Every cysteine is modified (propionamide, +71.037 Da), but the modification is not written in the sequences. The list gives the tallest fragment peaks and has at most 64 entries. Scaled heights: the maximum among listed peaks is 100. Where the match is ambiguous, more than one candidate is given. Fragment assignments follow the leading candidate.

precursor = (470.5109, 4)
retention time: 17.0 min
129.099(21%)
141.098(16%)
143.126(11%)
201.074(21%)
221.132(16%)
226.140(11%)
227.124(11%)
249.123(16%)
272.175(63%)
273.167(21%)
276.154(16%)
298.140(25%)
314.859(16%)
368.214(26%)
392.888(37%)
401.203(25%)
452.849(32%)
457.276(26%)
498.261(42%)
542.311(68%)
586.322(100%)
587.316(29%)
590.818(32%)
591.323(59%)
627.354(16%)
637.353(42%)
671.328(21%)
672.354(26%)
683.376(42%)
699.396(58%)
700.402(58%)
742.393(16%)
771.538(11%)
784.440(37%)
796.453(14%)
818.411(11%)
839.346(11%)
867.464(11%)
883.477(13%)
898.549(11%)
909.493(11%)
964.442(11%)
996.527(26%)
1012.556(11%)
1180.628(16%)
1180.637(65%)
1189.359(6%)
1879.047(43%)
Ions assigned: 586.322 = b6 | 272.175 = y2 | 699.396 = b7 | 498.261 = y4 | 683.376 = y6 | 784.440 = y7 | 590.818 = y11²⁺ | 457.276 = b5 | 996.527 = b10 | 298.140 = int PAE | 401.203 = int AEVT | 1180.628 = y11 | 796.453 = b8 | 867.464 = y16-NH3²⁺ | 1012.556 = y9
Suggested sequence: AGSKIELPAEVTGKPEPR (99%)
Mods: none; Theoretical neutral mass: 1878.0211 Da; Taxon: Dicentrarchus labrax; Neutral mass: 1878.014 Da

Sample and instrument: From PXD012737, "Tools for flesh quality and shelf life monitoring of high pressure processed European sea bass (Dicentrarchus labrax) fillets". The specimen is from Dicentrarchus labrax. Proteolytic enzyme: trypsin. Instrument used: TripleTOF 5600.